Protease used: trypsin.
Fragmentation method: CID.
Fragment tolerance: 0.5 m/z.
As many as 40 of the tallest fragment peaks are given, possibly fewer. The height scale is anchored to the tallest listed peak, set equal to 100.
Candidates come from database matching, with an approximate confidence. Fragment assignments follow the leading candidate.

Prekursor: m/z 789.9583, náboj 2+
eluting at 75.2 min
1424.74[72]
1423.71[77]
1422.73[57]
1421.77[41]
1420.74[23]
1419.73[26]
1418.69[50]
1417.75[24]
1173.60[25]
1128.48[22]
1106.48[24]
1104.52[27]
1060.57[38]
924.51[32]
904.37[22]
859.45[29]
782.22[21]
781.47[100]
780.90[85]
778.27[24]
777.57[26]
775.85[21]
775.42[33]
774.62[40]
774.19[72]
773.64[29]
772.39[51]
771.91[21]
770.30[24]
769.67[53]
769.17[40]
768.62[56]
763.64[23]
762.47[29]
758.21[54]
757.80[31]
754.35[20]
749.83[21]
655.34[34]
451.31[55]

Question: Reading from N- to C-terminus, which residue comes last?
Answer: Lysine, written K.

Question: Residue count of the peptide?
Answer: Length: 9 residues.

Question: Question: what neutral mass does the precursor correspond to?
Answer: 1577.902 Da, from (m/z − 1.00728) × 2.

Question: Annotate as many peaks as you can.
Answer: 780.90: precursor-H2O^2, 451.31: y1, 1060.57: y7, 655.34: y3, 924.51: b6, 859.45: y5, 777.57: b5, 1173.60: y8, 1128.48: b8

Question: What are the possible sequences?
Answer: (tmtpro)-TISNGFGFK(tmtpro) (prob. 0.99)

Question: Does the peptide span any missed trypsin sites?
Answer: Count: 0.

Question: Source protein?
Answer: RAF proto-oncogene serine/threonine-protein kinase (RAF1, P04049), residues 10 to 18.